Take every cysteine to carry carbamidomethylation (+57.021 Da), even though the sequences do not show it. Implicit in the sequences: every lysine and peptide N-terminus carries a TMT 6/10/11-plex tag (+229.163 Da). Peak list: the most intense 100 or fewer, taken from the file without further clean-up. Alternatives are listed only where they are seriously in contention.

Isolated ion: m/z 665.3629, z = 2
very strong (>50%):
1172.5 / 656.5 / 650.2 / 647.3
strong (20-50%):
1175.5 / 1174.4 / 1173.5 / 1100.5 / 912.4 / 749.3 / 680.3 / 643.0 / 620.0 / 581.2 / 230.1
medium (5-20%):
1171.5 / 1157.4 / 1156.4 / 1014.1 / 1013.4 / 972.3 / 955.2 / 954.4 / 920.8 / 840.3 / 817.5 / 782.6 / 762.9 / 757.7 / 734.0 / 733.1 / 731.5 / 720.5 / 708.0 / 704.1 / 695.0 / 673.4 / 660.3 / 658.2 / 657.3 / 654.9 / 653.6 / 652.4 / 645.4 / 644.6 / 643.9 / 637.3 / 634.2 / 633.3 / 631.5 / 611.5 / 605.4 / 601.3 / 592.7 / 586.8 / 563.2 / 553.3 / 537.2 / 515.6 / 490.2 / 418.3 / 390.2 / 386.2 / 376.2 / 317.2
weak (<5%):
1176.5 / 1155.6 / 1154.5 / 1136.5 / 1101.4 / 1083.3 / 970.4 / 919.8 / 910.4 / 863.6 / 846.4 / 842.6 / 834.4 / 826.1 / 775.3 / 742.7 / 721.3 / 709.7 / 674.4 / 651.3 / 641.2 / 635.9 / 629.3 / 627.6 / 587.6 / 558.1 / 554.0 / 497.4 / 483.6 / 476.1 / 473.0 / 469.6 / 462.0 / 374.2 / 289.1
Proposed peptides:
- STYVCNK (0.99)
Modified residues: only the fixed ones; Theoretical neutral mass: 1328.7164 Da; Error: -3.9 ppm; Intensity explained: 33%; Cleavages seen: 6 of 6; Protein match: Rap guanine nucleotide exchange factor 3 (RAPGEF3, O95398); Protein positions: 455-461; Neutral mass: 1328.711 Da; Order not fixed by the main ion series: none
Peaks accounted for:
y1	376.2
y2	490.2
y3	650.2
y4	749.3
y5	912.4
y6	1013.4
b1	317.2
b2	418.3
b3	581.2
b4	680.3
b5	840.3
b6	954.4
y3-17	633.3
b3-18	563.2
a1	289.1
a2	390.2
a3	553.3
precursor-18^2+	656.5
y3 isotope	651.3
b6 isotope	955.2

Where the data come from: Organism: Homo sapiens. Peptides were produced with trypsin as the protease. Measured on Orbitrap Fusion (CID). The fragment scans are low resolution (about ±0.5 m/z).